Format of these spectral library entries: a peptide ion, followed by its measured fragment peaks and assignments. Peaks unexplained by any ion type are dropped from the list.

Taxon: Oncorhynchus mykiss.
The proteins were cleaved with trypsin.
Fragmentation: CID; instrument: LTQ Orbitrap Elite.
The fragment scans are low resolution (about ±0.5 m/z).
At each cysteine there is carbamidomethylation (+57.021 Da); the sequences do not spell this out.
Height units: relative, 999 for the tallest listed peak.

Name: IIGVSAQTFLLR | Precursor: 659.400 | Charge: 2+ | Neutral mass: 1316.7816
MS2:
> 284.12 72 <b3>,
> 288.30 27 <y2>,
> 383.44 414 <b4>,
> 548.56 177 <y4>,
> 650.57 999 <parent-H2O^2>,
> 770.50 56 <b8>,
> 777.58 33 <y6>,
> 899.78 75 <b9-H2O>,
> 935.59 628 <y8>,
> 1073.84 176 <y10-H2O>,
> 1143.85 107 <b11>
Est. probability: 95%

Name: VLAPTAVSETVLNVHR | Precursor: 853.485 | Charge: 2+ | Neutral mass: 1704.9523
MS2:
> 312.21 79 <y2>,
> 411.34 56 <y3>,
> 525.36 200 <y4>,
> 526.37 49 <y4 13C>,
> 535.42 26 <b6-H2O>,
> 553.41 78 <b6>,
> 638.44 216 <y5>,
> 639.60 54 <y5 13C>,
> 652.34 65 <b7>,
> 703.24 206 <y13-H2O^2>,
> 712.14 999 <y13^2>,
> 737.47 81 <y6>,
> 738.70 109 <y14-H2O^2>,
> 747.70 432 <y14^2>,
> 804.20 36 <y15^2>,
> 838.62 143 <y7>,
> 839.59 34 <y7 13C>,
> 844.80 365 <parent-H2O^2>,
> 951.54 34 <b10-H2O>,
> 967.60 75 <y8>,
> 968.65 25 <y8 13C>,
> 1050.59 35 <b11-H2O>,
> 1054.53 404 <y9>,
> 1055.69 180 <y9 13C>,
> 1068.58 27 <b11>,
> 1153.57 170 <y10>,
> 1154.72 108 <y10 13C>,
> 1181.64 36 <b12>,
> 1224.85 45 <y11>,
> 1295.73 32 <b13>,
> 1394.81 34 <b14>,
> 1422.85 95 <y13>,
> 1423.84 31 <y13 13C>,
> 1531.93 71 <b15>,
> 1532.87 50 <b15 13C>
Est. probability: 99%

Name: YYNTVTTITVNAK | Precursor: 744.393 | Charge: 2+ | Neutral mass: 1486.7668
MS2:
> 299.23 21 <a2>,
> 327.17 25 <b2>,
> 332.31 53 <y3>,
> 431.27 56 <y4>,
> 524.21 13 <b4-H2O>,
> 532.36 213 <y5>,
> 542.31 27 <b4>,
> 572.48 28 <y11-H2O^2>,
> 613.34 30 <a5>,
> 623.24 304 <b5-H2O>,
> 641.36 265 <b5>,
> 645.39 81 <y6>,
> 724.39 39 <b6-H2O>,
> 735.55 249 <parent-H2O^2>,
> 829.50 16 <y8-H2O>,
> 847.50 999 <y8>,
> 938.42 99 <b8-H2O>,
> 946.68 76 <y9>,
> 956.49 42 <b8>,
> 1039.63 24 <b9-H2O>,
> 1047.69 43 <y10>,
> 1161.61 92 <y11>
Est. probability: 99%

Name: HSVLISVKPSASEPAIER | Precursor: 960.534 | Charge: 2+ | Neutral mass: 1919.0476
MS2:
> 324.25 26 <b3>,
> 437.37 54 <b4>,
> 522.43 26 <a5>,
> 532.29 51 <b5-H2O>,
> 550.36 105 <b5>,
> 585.52 223 <y5>,
> 718.51 201 <b7-H2O>,
> 736.51 163 <b7>,
> 799.06 24 <y15^2>,
> 801.52 28 <y7>,
> 848.78 77 <y16^2>,
> 864.61 105 <b8>,
> 892.13 47 <y17^2>,
> 951.77 230 <parent-H2O^2>,
> 1038.60 29 <y10-H2O>,
> 1056.59 999 <y10>,
> 1057.69 193 <y10 13C>,
> 1184.60 475 <y11>,
> 1185.71 83 <y11 13C>,
> 1283.73 89 <y12>,
> 1284.61 28 <y12 13C>,
> 1317.70 28 <b13-H2O>,
> 1335.68 128 <b13>,
> 1336.85 39 <b13 13C>,
> 1370.80 342 <y13>,
> 1371.94 89 <y13 13C>,
> 1483.88 95 <y14>,
> 1484.96 30 <y14 13C>,
> 1597.01 40 <y15>,
> 1745.93 41 <b17>,
> 1747.09 26 <b17 13C>
Est. probability: 99%

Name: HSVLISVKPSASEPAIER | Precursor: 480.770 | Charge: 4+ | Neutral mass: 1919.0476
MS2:
> 293.29 845 <y5^2>,
> 304.22 25 <y2>,
> 417.37 73 <y3>,
> 418.36 16 <y3 13C>,
> 437.37 23 <b4>,
> 440.03 257 <b13-H2O^3>,
> 446.11 113 <b13^3>,
> 488.42 55 <y4>,
> 550.38 71 <b5>,
> 551.46 14 <b5 13C>,
> 585.38 383 <y5>,
> 586.50 57 <y5 13C>,
> 595.08 119 <b12-H2O^2 or y17^3>,
> 668.64 999 <b13^2>,
> 736.48 68 <b7>,
> 752.70 26 <b15^2>
Est. probability: 99%